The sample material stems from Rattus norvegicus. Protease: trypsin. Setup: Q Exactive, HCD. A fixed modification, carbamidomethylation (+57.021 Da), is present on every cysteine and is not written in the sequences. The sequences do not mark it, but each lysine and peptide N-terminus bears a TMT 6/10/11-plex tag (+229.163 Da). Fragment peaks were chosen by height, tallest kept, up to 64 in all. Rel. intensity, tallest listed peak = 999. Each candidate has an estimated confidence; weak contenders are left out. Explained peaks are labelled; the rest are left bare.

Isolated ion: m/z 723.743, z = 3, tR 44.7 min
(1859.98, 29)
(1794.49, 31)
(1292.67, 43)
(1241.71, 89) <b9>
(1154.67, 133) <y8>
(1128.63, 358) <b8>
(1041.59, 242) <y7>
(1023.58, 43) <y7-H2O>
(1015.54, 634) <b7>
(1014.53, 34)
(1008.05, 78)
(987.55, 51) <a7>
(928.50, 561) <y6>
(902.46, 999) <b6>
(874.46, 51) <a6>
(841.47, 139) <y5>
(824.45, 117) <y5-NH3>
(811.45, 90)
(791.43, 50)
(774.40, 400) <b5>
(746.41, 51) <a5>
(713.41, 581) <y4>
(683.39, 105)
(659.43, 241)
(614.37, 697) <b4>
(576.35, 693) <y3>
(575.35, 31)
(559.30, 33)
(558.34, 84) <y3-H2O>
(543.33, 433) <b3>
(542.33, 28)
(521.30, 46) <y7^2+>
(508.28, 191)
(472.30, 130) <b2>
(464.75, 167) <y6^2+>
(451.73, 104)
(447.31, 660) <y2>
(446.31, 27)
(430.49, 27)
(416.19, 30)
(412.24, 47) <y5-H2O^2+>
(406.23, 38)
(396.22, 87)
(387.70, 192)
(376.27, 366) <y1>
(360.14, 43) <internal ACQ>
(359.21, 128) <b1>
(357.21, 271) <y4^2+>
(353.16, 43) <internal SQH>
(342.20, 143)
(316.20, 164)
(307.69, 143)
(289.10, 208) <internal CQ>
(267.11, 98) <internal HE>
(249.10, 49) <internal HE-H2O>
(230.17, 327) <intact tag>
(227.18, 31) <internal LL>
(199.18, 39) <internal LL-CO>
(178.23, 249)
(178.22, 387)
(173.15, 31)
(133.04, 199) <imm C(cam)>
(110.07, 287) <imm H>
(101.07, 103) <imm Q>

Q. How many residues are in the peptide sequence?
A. A total of 15 residues.

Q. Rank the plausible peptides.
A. ELAACQLLISQHEAK (99%)

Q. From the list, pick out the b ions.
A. b1, b2, b3, b4, b5, b6, b7, b8 and b9.